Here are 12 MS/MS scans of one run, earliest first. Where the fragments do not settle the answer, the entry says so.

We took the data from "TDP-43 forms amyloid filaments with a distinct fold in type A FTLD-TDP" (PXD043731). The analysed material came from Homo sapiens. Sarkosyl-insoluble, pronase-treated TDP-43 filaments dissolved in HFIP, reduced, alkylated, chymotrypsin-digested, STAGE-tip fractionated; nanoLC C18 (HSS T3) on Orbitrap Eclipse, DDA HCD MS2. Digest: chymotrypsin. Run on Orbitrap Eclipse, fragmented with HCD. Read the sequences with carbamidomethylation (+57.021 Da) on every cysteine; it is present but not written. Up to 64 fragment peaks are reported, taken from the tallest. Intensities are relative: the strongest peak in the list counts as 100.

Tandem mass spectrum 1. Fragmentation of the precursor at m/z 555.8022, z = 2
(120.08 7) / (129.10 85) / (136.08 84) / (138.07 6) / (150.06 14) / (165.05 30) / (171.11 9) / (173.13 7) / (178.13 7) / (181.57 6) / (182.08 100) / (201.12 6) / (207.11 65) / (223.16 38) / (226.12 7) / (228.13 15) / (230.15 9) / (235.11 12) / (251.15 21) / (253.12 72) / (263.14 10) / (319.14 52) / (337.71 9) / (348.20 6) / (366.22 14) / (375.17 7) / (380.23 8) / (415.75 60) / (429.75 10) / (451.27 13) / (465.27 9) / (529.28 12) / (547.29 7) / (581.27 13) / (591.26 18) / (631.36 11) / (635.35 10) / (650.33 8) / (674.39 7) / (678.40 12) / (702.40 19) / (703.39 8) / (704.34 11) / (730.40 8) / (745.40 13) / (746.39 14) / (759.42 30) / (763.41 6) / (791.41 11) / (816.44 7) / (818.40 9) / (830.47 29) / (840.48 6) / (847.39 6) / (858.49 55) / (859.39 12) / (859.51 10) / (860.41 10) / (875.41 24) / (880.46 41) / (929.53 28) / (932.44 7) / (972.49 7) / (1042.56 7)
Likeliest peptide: KKCTIAGVAY (secure, 99%)
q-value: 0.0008
Ions assigned: y1 (182.08), y2 (253.12), b5 (631.36), b6 (702.40), b7 (759.42), b8 (858.49), b8++ (429.75), b9 (929.53), b9++ (465.27), y2-H2O (235.11), b8-H2O (840.48), precursor-NH3++ (547.29), int(AGV) (228.13), int(CTI) (375.17), Y immonium (136.08)

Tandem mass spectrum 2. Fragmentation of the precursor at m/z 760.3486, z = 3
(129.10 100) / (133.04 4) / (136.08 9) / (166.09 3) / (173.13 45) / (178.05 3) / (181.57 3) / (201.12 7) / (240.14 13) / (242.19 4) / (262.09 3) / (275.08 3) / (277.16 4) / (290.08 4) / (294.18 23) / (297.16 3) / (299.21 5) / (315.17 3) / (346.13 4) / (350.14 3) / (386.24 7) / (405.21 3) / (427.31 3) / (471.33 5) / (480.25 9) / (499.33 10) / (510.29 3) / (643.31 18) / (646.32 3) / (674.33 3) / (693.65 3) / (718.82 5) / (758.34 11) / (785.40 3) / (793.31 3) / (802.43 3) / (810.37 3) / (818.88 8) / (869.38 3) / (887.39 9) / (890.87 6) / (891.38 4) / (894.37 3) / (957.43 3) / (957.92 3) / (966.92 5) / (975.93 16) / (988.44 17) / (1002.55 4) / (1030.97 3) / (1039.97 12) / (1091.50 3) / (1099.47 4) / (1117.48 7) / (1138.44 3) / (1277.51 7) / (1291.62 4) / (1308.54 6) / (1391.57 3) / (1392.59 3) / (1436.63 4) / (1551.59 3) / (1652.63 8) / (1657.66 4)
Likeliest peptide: SLKGIKTCNCETEDYGEKF (secure, 99%)
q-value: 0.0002
Ions assigned: y1 (166.09), y2 (294.18), y4 (480.25), y5 (643.31), y6 (758.34), y7 (887.39), y8 (988.44), y9 (1117.48), y10 (1277.51), y11 (1391.57), y12 (1551.59), y13 (1652.63), y14++ (890.87), y16++ (975.93), y17++ (1039.97), y17+++ (693.65), b2 (201.12), b4 (386.24), b5 (499.33), b9 (1002.55), b11 (1291.62), b11++ (646.32), b14++ (818.88), y2-NH3 (277.16), y3-H2O (405.21), y7-H2O (869.38), y9-H2O (1099.47), y16-H2O++ (966.92), y17-H2O++ (1030.97), b14-NH3++ (810.37), a2 (173.13), a5 (471.33), int(LK) (242.19), int(TC) (262.09), int(CN) (275.08), int(CE) (290.08), int(GEK-H2O) (297.16), int(LKG) (299.21), int(GEK) (315.17), int(TED) (346.13), int(YGE) (350.14), int(KGIK) (427.31), C(cam) immonium (133.04), Y immonium (136.08)

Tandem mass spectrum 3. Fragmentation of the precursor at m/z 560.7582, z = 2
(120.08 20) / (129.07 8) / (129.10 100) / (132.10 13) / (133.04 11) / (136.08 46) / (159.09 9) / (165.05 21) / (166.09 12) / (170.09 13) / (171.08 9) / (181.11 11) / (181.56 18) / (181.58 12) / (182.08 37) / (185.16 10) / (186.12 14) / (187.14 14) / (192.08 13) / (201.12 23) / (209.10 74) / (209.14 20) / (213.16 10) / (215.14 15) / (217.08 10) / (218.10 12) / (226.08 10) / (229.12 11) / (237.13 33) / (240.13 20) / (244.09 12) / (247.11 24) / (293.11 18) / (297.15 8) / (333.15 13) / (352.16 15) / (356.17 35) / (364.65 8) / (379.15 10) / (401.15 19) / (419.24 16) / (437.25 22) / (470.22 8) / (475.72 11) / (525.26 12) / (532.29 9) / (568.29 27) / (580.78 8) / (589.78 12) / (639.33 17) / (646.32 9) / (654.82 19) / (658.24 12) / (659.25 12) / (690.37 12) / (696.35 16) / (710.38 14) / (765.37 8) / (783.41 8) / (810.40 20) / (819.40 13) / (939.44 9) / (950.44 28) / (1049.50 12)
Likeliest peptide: HVSIMAGNEY (secure, 99%)
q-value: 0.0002
Ions assigned: y1 (182.08), b2 (237.13), b4 (437.25), b5 (568.29), b6 (639.33), b7 (696.35), b8 (810.40), b9 (939.44), b9++ (470.22), y2-H2O (293.11), b4-H2O (419.24), a2 (209.14), Y immonium (136.08)

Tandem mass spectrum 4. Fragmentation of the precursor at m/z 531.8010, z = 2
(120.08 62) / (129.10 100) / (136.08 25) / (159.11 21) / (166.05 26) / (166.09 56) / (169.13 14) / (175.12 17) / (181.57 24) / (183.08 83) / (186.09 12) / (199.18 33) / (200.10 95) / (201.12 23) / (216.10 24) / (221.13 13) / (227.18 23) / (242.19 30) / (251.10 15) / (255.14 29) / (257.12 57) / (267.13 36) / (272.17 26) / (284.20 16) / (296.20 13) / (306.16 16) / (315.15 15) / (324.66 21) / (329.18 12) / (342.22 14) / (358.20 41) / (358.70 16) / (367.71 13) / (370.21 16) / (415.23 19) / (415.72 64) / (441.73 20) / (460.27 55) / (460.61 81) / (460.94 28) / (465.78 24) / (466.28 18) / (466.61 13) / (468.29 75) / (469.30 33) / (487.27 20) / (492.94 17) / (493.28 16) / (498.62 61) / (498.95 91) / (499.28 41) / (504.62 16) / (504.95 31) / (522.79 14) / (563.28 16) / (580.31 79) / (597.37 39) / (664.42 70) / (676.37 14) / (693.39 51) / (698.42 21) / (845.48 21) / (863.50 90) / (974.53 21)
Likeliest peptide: AQGLIKGQTF (secure, 99%)
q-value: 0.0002
Ions assigned: y1 (166.09), y2 (267.13), y5 (580.31), y6 (693.39), y8 (863.50), b2 (200.10), b3 (257.12), b4 (370.21), y5-NH3 (563.28), y6-NH3 (676.37), y8-H2O (845.48), y9-NH3 (974.53), y9-H2O++ (487.27), b2-NH3 (183.08), a4 (342.22), precursor-H2O++ (522.79), int(GLI) (284.20), int(KGQT) (415.23), F immonium (120.08)

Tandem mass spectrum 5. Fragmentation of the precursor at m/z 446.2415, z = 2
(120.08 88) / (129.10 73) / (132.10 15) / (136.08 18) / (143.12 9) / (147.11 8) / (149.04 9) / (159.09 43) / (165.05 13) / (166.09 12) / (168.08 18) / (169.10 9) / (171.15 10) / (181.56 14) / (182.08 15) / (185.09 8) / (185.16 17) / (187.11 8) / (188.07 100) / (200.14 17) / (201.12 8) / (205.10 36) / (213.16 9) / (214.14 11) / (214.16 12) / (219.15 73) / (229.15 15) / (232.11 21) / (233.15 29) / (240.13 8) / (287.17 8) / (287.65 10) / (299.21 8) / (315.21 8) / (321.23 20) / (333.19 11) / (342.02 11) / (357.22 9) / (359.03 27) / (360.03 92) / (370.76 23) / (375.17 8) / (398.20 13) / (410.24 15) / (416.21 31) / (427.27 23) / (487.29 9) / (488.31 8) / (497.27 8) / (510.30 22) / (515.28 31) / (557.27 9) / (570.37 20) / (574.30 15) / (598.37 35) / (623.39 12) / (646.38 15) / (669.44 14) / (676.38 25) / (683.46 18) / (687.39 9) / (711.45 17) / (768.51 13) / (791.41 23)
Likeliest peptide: KAVQM[Oxidation]LW (uncertain, 55%) or KGLQM[Oxidation]LW (outside chance, 35%)
Ions assigned for the first candidate: y1 (205.10), b2 (200.14), b3 (299.21), b4 (427.27), b4++ (214.14), b5 (574.30), b5++ (287.65), b6 (687.39), b4-NH3 (410.24), b5-CH4SO (510.30), b5-NH3 (557.27), b6-CH4SO (623.39), W immonium (159.09)

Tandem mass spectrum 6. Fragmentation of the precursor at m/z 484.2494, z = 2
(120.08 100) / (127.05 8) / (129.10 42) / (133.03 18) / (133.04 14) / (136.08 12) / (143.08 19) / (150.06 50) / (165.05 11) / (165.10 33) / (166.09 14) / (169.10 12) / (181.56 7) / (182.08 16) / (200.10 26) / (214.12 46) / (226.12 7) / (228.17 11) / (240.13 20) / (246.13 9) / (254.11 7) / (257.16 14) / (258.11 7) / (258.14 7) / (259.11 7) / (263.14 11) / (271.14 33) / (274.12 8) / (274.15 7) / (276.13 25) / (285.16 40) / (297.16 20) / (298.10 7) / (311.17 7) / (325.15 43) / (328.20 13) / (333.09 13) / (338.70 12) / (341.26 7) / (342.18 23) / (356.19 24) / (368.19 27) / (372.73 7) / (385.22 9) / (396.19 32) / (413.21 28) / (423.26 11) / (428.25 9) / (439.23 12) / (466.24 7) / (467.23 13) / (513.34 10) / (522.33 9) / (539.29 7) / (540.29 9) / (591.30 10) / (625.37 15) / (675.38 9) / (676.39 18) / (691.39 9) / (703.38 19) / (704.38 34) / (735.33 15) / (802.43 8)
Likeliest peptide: GDCLVKIY (probable, 90%)
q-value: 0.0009
Ions assigned: y1 (182.08), y3 (423.26), y4 (522.33), b3 (333.09), C(cam) immonium (133.04), Y immonium (136.08)

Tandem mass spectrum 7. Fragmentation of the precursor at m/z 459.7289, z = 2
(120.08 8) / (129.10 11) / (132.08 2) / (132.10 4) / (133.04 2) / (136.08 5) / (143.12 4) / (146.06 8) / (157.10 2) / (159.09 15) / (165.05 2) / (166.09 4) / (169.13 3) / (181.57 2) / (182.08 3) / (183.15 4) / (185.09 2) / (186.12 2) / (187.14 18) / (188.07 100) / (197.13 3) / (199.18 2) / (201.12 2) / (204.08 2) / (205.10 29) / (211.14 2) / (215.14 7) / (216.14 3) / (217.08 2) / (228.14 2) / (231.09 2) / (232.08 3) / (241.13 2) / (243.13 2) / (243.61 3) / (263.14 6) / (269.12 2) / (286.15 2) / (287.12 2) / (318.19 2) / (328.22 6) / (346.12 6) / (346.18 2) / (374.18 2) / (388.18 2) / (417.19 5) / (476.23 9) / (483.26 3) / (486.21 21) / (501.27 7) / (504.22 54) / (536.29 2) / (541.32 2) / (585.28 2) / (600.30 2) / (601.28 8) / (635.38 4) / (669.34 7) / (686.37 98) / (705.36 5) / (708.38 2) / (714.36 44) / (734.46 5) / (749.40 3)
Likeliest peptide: REMSPLW (secure, 99%)
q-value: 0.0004
Ions assigned: y1 (205.10), y2 (318.19), b2 (286.15), b3 (417.19), b4 (504.22), b5 (601.28), b6 (714.36), b2-NH3 (269.12), b4-H2O (486.21), b4-H2O++ (243.61), a4 (476.23), a6 (686.37), W immonium (159.09)

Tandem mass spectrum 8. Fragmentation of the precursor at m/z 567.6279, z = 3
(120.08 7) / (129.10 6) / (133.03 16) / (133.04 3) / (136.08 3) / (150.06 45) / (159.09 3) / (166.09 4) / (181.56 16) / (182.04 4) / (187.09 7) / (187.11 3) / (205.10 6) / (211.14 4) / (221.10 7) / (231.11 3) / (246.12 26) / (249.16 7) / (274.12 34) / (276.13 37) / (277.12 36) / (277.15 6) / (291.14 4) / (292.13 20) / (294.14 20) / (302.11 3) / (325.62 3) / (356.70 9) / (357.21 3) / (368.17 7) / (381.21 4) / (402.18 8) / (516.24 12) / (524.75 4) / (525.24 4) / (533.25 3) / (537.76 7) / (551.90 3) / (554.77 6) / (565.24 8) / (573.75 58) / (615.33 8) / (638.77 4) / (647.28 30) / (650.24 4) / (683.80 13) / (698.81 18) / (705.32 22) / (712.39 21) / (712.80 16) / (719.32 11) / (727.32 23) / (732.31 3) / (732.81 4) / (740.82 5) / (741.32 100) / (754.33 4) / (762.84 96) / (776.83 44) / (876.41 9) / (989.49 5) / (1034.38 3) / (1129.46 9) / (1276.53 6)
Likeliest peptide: DM[Oxidation]ACRIILPPEKEL (probable, 90%)
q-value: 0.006
Ions assigned: y5 (615.33), y6 (712.39), y6++ (356.70), b5 (650.24), b5++ (325.62), b7 (876.41), b8 (989.49), C(cam) immonium (133.04)

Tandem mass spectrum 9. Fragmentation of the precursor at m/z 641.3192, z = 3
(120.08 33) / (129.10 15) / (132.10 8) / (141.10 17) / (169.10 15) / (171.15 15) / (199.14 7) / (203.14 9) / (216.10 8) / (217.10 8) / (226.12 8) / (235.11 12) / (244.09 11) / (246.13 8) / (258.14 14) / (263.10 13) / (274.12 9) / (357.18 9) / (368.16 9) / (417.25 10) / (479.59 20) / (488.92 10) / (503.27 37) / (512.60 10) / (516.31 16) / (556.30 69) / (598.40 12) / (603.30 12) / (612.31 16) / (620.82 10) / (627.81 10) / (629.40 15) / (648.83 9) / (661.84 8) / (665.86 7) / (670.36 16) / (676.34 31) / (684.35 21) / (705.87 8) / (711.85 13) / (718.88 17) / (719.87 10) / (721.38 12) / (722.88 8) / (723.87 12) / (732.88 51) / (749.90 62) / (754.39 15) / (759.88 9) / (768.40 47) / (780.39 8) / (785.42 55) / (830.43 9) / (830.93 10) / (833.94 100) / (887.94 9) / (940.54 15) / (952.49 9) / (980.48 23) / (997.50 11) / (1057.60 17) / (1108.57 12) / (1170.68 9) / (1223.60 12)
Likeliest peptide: FDTNNCLGDQKLVERL (probable, 90%)
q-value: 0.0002
Ions assigned: y1 (132.10), y3 (417.25), y4 (516.31), y5 (629.40), y9 (1057.60), y10 (1170.68), y11++ (665.86), y12++ (722.88), y14++ (830.43), y15++ (887.94), b2 (263.10), a2 (235.11), F immonium (120.08), y14++ isotope (830.93)

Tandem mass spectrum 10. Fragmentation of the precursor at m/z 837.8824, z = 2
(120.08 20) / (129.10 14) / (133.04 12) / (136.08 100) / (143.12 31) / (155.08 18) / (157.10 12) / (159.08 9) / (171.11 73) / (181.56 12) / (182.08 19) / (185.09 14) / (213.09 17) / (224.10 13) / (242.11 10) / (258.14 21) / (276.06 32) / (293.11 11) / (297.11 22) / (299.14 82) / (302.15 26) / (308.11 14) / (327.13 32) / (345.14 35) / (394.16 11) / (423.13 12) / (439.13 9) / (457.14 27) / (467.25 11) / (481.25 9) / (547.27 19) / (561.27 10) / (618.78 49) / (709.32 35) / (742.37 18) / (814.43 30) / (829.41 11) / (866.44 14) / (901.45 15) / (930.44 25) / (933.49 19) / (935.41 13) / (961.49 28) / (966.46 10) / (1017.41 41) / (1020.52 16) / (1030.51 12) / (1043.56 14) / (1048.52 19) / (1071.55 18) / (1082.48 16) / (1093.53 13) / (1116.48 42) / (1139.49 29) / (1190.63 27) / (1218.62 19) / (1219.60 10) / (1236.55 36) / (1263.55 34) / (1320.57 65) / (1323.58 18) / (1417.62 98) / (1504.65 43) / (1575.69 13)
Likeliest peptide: VASPGFVREQFCDY (secure, 99%)
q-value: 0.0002
Ions assigned: y1 (182.08), y2 (297.11), y3 (457.14), y7 (1017.41), y8 (1116.48), y9 (1263.55), y10 (1320.57), y11 (1417.62), y11++ (709.32), y12 (1504.65), y13 (1575.69), b2 (171.11), b3 (258.14), b10 (1071.55), b11 (1218.62), y3-H2O (439.13), a2 (143.12), a11 (1190.63), int(PG) (155.08), int(SP-CO) (157.10), int(AS) (159.08), int(SP) (185.09), int(SPG-H2O) (224.10), int(SPG) (242.11), int(CD) (276.06), int(PGF) (302.15), int(FC) (308.11), int(FCD) (423.13), F immonium (120.08), C(cam) immonium (133.04), Y immonium (136.08)

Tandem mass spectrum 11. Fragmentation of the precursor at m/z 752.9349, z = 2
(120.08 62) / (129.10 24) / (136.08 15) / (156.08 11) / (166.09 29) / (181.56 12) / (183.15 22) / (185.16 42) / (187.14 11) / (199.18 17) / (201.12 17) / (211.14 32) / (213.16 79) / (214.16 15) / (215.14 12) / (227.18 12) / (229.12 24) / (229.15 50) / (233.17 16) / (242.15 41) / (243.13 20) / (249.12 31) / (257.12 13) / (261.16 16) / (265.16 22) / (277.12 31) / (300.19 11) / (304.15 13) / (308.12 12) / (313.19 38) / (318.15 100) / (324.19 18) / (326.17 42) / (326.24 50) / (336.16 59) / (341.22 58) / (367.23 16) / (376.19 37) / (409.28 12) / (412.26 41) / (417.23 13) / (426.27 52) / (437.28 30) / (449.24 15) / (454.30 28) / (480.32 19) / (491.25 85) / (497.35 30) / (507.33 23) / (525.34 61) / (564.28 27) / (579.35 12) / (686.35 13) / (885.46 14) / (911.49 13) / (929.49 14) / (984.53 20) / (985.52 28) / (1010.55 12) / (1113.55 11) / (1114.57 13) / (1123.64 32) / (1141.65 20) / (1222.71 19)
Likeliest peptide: IVLIEQETKSVVF (secure, 99%)
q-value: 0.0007
Ions assigned: y1 (166.09), y2 (265.16), y5 (579.35), b2 (213.16), b3 (326.24), b10 (1141.65), b10-H2O (1123.64), b11-H2O (1222.71), a2 (185.16), F immonium (120.08)

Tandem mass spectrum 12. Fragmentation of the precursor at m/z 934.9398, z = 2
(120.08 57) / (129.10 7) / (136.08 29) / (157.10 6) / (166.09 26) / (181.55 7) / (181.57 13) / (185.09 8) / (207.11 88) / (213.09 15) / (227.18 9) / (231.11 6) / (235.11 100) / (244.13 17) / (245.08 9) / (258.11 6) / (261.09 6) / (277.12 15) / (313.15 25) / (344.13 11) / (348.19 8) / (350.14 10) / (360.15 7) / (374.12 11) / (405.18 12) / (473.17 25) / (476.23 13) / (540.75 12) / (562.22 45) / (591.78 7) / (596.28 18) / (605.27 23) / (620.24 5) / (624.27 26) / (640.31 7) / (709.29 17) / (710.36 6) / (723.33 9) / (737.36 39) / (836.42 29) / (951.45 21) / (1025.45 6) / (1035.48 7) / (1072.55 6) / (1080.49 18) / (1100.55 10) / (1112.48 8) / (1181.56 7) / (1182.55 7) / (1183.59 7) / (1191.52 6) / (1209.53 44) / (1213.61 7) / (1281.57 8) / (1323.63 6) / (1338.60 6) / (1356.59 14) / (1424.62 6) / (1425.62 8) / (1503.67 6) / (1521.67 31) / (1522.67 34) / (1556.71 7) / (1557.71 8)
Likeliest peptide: AYLPSGSSAHLVDEEFF (probable, 90%)
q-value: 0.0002
Ions assigned: y1 (166.09), y2 (313.15), y8 (1035.48), y13 (1424.62), y14 (1521.67), b2 (235.11), b3 (348.19), b15 (1556.71), y14-H2O (1503.67), a2 (207.11), int(DEE) (374.12), F immonium (120.08), Y immonium (136.08), y13 isotope (1425.62), y14 isotope (1522.67), b15 isotope (1557.71)